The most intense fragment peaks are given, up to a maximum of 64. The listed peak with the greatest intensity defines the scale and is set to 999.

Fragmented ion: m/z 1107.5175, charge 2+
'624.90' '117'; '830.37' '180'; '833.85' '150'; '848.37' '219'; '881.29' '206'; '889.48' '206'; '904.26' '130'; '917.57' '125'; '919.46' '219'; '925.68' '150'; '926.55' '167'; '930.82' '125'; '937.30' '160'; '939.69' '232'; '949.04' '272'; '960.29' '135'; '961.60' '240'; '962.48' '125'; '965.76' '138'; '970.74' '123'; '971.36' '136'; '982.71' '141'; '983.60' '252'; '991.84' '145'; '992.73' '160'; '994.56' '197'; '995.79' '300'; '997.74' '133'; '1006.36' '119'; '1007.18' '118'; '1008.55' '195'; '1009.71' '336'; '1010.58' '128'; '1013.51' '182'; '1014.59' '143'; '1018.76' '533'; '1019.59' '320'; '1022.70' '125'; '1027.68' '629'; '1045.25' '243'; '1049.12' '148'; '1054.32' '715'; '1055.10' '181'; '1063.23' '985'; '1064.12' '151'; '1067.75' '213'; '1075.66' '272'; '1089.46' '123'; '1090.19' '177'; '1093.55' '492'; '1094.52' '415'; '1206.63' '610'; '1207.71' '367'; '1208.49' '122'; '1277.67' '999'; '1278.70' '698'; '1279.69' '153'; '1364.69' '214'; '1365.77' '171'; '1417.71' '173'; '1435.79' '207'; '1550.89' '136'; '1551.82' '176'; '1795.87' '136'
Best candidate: LGAM(ox)HPEELVLASADDETSAAA, probability 99%
Modifications: oxidation on M4
Precursor mass error: +2.1 ppm
Cleavages seen: 11 of 21
Source protein: Thiamine thiazole synthase, chloroplastic (THI1, A0A8T2V1E9)
Location: 336-357
Taxon: Ceratopteris richardii
Measured neutral mass: 2213.020 Da
Peak assignments:
- 881.29: b8
- 937.30: y10
- 994.56: b9
- 1008.55: y11
- 1022.70: y20 2+
- 1027.68: b20 2+
- 1063.23: b21 2+
- 1093.55: b10
- 1094.52: b10 M+1
- 1206.63: b11
- 1207.71: b11 M+1
- 1277.67: b12
- 1278.70: b12 M+1
- 1364.69: b13
- 1365.77: b13 M+1
- 1417.71: b14-H2O
- 1435.79: b14
- 1550.89: b15

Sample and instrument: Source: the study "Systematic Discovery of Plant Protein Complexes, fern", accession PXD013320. Sample from Ceratopteris richardii. Sample conditions: run type: fraction series; material: frond extract; extract: native extract, size exclusion chromatography. Peptides were generated by digestion with trypsin. Recorded on Orbitrap Fusion. Fragment m/z values are accurate only to about 0.5.